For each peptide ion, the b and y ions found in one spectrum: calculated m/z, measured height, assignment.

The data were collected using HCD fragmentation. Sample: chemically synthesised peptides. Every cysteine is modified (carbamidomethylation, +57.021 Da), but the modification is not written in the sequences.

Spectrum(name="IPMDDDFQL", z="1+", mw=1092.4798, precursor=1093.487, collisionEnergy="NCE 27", ms2=[(211.144, 13, "b2"), (260.160, 11, "y2"), (457.212, 17, "b4"), (572.238, 27, "b5"), (687.265, 56, "b6"), (834.334, 49, "b7"), (962.392, 100, "b8"), (980.403, 89, "y8")])

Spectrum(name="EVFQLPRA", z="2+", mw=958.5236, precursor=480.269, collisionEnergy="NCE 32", ms2=[(229.118, 18, "b2"), (246.156, 7, "y2"), (343.209, 72, "y3"), (366.214, 4, "y6^2+"), (456.293, 80, "y4"), (584.352, 76, "y5"), (714.382, 5, "b6"), (731.420, 100, "y6")])

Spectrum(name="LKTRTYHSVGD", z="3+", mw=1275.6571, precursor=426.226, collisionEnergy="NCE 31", ms2=[(134.045, 78, "y1"), (191.066, 77, "y2"), (242.186, 5, "b2"), (290.135, 8, "y3"), (377.167, 4, "y4"), (450.756, 75, "b7^2+"), (494.272, 100, "b8^2+"), (518.246, 46, "y9^2+"), (543.806, 14, "b9^2+"), (572.317, 16, "b10^2+"), (582.294, 64, "y10^2+"), (763.446, 4, "b6"), (900.505, 2, "b7")])

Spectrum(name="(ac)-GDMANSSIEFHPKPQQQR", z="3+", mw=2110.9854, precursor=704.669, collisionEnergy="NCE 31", ms2=[(175.119, 7, "y1"), (215.066, 11, "b2"), (346.107, 53, "b3"), (392.725, 2, "y6^2+"), (417.144, 17, "b4"), (431.236, 2, "y3"), (441.251, 7, "y7^2+"), (509.781, 12, "y8^2+"), (559.295, 2, "y4"), (583.315, 9, "y9^2+"), (618.219, 3, "b6"), (647.836, 12, "y10^2+"), (656.347, 38, "y5"), (704.378, 35, "y11^2+"), (747.894, 19, "y12^2+"), (784.442, 5, "y6"), (791.410, 26, "y13^2+"), (848.432, 55, "y14^2+"), (881.495, 100, "y7"), (883.950, 37, "y15^2+"), (949.471, 3, "y16^2+"), (1018.554, 17, "y8"), (1165.623, 8, "y9"), (1294.665, 5, "y10")])

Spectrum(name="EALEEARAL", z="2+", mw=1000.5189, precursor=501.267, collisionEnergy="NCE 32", ms2=[(132.102, 4, "y1"), (201.087, 25, "b2"), (203.139, 3, "y2"), (314.171, 3, "b3"), (359.240, 9, "y3"), (401.227, 2, "y7^2+"), (430.277, 49, "y4"), (559.320, 78, "y5"), (688.362, 100, "y6"), (799.394, 1, "b7"), (801.446, 42, "y7"), (872.484, 6, "y8")])

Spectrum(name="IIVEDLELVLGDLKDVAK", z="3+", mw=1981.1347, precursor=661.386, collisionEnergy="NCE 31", ms2=[(147.113, 30, "y1"), (218.150, 16, "y2"), (227.175, 100, "b2"), (317.218, 14, "y3"), (326.244, 9, "b3"), (432.245, 14, "y4"), (455.286, 8, "b4"), (479.782, 6, "y9^2+"), (560.340, 10, "y5"), (570.313, 18, "b5"), (585.858, 6, "y11^2+"), (650.380, 8, "y12^2+"), (673.424, 17, "y6"), (683.397, 5, "b6"), (706.922, 11, "y13^2+"), (764.435, 17, "y14^2+"), (788.451, 13, "y7"), (812.440, 22, "b7"), (828.956, 22, "y15^2+"), (845.473, 89, "y8"), (878.491, 49, "y16^2+"), (925.524, 3, "b8"), (935.033, 7, "y17^2+"), (958.557, 77, "y9"), (1024.593, 2, "b9"), (1057.625, 41, "y10"), (1170.709, 29, "y11"), (1299.752, 11, "y12")])

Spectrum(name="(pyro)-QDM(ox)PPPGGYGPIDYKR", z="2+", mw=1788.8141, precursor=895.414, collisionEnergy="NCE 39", ms2=[(175.119, 27, "y1"), (227.066, 2, "b2"), (303.214, 5, "y2"), (374.102, 100, "b3"), (466.277, 49, "y3"), (471.154, 3, "b4"), (506.267, 1, "y8^2+"), (563.288, 3, "y10^2+"), (581.304, 7, "y4"), (611.814, 15, "y11^2+"), (660.341, 24, "y12^2+"), (694.388, 1, "y5"), (708.867, 2, "y13^2+"), (791.441, 9, "y6"), (848.462, 16, "y7"), (1011.526, 6, "y8"), (1068.547, 9, "y9"), (1125.569, 17, "y10"), (1222.621, 40, "y11"), (1319.674, 20, "y12"), (1416.727, 4, "y13")])

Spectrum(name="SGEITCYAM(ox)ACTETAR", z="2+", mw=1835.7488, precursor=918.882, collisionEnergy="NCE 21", ms2=[(175.119, 20, "y1"), (246.156, 10, "y2"), (274.103, 50, "b3"), (347.204, 30, "y3"), (387.187, 40, "b4"), (476.246, 20, "y4"), (488.235, 30, "b5"), (577.294, 30, "y5"), (648.266, 30, "b6"), (675.268, 10, "y11^2+"), (725.792, 70, "y12^2+"), (737.325, 50, "y6"), (782.334, 30, "y13^2+"), (808.362, 60, "y7"), (811.329, 40, "b7"), (882.366, 30, "b8"), (955.397, 70, "y8"), (1026.434, 100, "y9"), (1029.402, 30, "b9"), (1100.439, 30, "b10"), (1189.498, 60, "y10"), (1260.469, 10, "b11"), (1349.528, 60, "y11"), (1450.576, 40, "y12")])